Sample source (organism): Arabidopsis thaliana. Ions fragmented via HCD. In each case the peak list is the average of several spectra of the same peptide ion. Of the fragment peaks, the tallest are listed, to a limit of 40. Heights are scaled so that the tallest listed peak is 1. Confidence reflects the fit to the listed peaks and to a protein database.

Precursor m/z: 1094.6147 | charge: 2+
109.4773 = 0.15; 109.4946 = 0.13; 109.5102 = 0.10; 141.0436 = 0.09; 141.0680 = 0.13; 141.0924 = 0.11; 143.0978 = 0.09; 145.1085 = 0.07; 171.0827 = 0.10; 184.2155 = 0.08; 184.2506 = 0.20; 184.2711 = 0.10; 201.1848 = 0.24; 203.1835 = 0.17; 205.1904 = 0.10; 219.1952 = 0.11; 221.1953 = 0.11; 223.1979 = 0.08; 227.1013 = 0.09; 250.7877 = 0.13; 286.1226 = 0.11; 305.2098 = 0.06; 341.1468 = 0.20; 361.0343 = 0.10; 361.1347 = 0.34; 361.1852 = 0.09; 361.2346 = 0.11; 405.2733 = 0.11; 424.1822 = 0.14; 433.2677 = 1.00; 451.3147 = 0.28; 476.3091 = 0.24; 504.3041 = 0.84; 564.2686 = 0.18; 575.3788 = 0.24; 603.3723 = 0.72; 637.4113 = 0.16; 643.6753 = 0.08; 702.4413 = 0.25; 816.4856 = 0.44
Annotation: y1+ +K[+304.2054] 451.3147 | y3+ +SV 637.4113 | b1+ +[+304.2054]-Q 433.2677 | b2+ +A 504.3041 | b3+ +V 603.3723 | b4+ +V 702.4413 | b5+ +N 816.4856 | a1+ 405.2733 | a2+ 476.3091 | a3+ 575.3788 | PE internal 227.1013 | NPE internal 341.1468 | intact tag 305.2098
Peptide: [+304.2054]-QAVVNPENTFFSVK[+304.2054]
Posterior probability: 99%
Modified residues: an iTRAQ 8-plex tag on the N-terminus and an iTRAQ 8-plex tag on K14
Molecular formula: C86[13C]14H158N24[15N]2O28
Theoretical neutral mass: 2187.2149 Da
Bonds covered: 7 of 13
Order not shown by the fragments: P6-F11, S12-V13